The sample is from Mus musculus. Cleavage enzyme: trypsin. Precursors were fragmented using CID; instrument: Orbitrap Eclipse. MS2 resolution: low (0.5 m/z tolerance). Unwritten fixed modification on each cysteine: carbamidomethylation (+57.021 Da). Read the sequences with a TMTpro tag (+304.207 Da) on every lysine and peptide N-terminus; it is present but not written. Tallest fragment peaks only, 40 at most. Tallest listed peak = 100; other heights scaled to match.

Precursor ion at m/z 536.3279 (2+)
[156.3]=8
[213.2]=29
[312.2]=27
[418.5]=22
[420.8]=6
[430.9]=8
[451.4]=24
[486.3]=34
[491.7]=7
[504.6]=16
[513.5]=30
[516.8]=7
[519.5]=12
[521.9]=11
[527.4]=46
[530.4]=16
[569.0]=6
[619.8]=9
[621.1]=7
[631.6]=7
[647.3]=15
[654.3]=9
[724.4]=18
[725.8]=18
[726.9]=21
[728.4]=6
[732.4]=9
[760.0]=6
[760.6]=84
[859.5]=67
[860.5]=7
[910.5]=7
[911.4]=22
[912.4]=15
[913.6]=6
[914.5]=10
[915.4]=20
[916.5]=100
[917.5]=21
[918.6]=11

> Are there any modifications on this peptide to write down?
No modification to report.

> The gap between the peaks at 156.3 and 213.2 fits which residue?
The gap equals 56.9 and corresponds to glycine (G), which has a residue mass of 57.0.

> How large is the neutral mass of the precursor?
(m/z − 1.00728) × 2 = 1070.641 Da.

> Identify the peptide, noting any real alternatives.
LTGAIVGH
Match confidence: 99%
Other contenders: n/a

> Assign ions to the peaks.
y1 at 156.3, y2 at 213.2, y3 at 312.2, b1 at 418.5, b2 at 519.5, parent-18^2+ at 527.4, b4 at 647.3, y7 at 654.3, b5 at 760.6, b6 at 859.5, b6 isotope at 860.5, b7 at 916.5, b7 isotope at 917.5

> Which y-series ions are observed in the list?
y1, y2, y3 and y7.

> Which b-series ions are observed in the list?
b1, b2, b4, b5, b6 and b7.

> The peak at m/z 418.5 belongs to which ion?
The peak at m/z 418.5 comes from b1, that is, the first residue (L), charge 1+.